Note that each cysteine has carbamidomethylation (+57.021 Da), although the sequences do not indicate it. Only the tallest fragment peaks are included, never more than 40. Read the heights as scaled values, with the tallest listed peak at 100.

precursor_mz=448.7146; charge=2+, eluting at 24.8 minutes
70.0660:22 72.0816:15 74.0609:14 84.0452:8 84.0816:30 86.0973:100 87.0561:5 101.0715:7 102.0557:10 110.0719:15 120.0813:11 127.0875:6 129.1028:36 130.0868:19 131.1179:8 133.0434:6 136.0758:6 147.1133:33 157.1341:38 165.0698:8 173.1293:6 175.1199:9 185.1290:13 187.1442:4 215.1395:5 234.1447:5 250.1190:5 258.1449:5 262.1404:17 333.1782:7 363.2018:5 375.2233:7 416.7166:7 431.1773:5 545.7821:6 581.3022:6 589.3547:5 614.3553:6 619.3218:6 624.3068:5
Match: M[+15.9949]CTLIDK (0.98)
Mods: oxidation on M1 | Formula: C36H65N9O13S2 | Calculated mass: 895.4143 Da | Explained intensity: 52% | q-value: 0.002 | Taxon: Homo sapiens
Explained peaks: immonium L/I (86.0973), y1-H2O (129.1028), y1 (147.1133), immonium K-NH3 (84.0816), y1-NH3 (130.0868), y2 (262.1404), immonium T (74.0609), y3 (375.2233), precursor-CH4SO(2+) (416.7166), immonium C(cam) (133.0434), y5 (589.3547)

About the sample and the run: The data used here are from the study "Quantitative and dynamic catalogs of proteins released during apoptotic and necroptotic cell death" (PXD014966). The sample was taken from Homo sapiens. Recorded for this sample: time: 1 h; method: label-free. For digestion, trypsin was used. Frag. method: HCD.